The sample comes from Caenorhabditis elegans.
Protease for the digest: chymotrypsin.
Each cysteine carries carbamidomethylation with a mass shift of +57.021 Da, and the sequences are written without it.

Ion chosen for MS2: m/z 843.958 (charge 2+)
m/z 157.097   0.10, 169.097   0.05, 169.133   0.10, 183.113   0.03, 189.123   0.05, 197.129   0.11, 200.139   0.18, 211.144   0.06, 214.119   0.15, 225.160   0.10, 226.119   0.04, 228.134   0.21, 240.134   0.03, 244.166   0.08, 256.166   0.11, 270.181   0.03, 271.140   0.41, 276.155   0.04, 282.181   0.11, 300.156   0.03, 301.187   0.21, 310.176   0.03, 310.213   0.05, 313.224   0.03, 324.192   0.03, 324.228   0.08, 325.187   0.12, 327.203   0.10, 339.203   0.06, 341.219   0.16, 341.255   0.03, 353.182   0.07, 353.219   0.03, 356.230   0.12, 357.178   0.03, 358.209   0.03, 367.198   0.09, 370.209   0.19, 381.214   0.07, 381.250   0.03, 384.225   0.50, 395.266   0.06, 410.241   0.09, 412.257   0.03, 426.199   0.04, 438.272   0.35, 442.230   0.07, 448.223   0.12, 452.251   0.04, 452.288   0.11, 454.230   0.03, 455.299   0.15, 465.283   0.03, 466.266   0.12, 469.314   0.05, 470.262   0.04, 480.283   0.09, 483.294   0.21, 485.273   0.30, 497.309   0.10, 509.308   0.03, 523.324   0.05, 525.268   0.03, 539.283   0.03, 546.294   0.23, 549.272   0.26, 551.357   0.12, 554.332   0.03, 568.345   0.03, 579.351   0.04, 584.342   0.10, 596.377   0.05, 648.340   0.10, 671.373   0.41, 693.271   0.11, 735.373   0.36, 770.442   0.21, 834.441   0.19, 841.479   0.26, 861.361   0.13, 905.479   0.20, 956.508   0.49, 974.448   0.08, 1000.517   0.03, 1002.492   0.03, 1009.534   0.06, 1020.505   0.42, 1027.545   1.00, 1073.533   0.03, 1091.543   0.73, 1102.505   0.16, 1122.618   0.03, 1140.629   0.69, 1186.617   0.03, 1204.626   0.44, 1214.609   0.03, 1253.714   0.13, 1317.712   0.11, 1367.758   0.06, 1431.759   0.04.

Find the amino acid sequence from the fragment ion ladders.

Precursor m/z 843.958 at 2+ works out to 1685.901 Da neutral mass.

y ions, from the C-terminus, starting at water plus a proton (19.018):
y2 244.166: +225.148 = a gap (could be K + P, in either order)
y3 301.187: +57.021 = G
y4 448.223: +147.036 = M(+15.99)
y5 549.272: +101.049 = T
y6 648.340: +99.068 = V
y7 735.373: +87.033 = S
y8 834.441: +99.068 = V
y9 905.479: +71.038 = A
y10 1020.505: +115.026 = D
y11 1091.543: +71.038 = A
y12 1204.626: +113.083 = L/I
y13 1317.712: +113.086 = L/I
y14 1431.759: +114.047 = N
What is left from the last y ion to MH+: 255.15 = a gap (could be R + V, in either order)

b series, N-terminal end first, starting from the mass of a proton (1.007):
b? 157.097: +156.090 = a gap (could be R, or G + V, in either order)
b? 256.166: +99.069 = V
b? 370.209: +114.043 = N
b? 483.294: +113.085 = L/I
b? 596.377: +113.083 = L/I

From these steps alone: <gap 156.090>VNLLADAVSVTM(ox)G<gap 225.148>. L stands for leucine or isoleucine, which have the same mass.

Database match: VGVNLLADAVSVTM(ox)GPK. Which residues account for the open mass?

156.090 = VG (calculated 156.090)
225.148 = PK (calculated 225.148)
Its calculated mass is 1685.902 Da, and the precursor gives 1685.901.

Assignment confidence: 99%
Fragment matches:
y2 244.166
y3 301.187
y4 448.223
y5 549.272
y6 648.340
y7 735.373
y8 834.441
y9 905.479
y10 1020.505
y11 1091.543
y12 1204.626
y13 1317.712
y14 1431.759
b2 157.097
b3 256.166
b4 370.209
b5 483.294
b6 596.377
y4-CH4SO 384.225
y5-CH4SO 485.273
y6-CH4SO 584.342
y7-CH4SO 671.373
y8-CH4SO 770.442
y9-CH4SO 841.479
y10-CH4SO 956.508
y10-H2O 1002.492
y11-CH4SO 1027.545
y11-H2O 1073.533
y12-CH4SO 1140.629
y12-H2O 1186.617
y13-CH4SO 1253.714
y14-CH4SO 1367.758
b4-NH3 353.182
b5-H2O 465.283
b5-NH3 466.266
b6-NH3 579.351
a5 455.299
internal-GVN 271.140
internal-LAD 300.156
internal-VNL 327.203
internal-NLL 341.219
internal-ADAV 357.178
internal-NLLA 412.257